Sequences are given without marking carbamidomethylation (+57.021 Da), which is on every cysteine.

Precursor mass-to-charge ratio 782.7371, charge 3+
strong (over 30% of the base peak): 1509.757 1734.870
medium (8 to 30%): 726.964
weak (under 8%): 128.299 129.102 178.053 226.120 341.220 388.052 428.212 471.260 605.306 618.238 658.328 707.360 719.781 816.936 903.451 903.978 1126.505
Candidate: GAEGILAPQPPPPQQHQERPGAA
Certainty: 90%
Modified residues: none
Elemental formula: C102H160N32O32
Calculated mass: 2345.1876 Da
Mass error: +0.8 ppm
Bond coverage: 6 of 22
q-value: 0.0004
Source protein: Ataxin-2-like protein (ATXN2L, Q8WWM7)
Order taken from the database: G1-I5, P8-Q9, P12-E18, R19-A23
What each peak is: 226.120 (internal PQ), 428.212 (b5), 471.260 (y5), 658.328 (y12²⁺), 903.451 (y17²⁺), 1509.757 (y14), 1734.870 (y16)

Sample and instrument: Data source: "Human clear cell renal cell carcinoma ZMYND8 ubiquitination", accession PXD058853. Species of origin: Homo sapiens. Recorded for this sample: strain: HEK293T; material: cell lysate immunoprecipitate; genotype: overexpression of tagged ZMYND8, ubiquitin and SPOP. Digestion of the proteins employed trypsin. What were the spectra measured on? LTQ Orbitrap Elite. These are deconvoluted peaks, so an ion of higher charge, the precursor included, can appear at its 1+ m/z.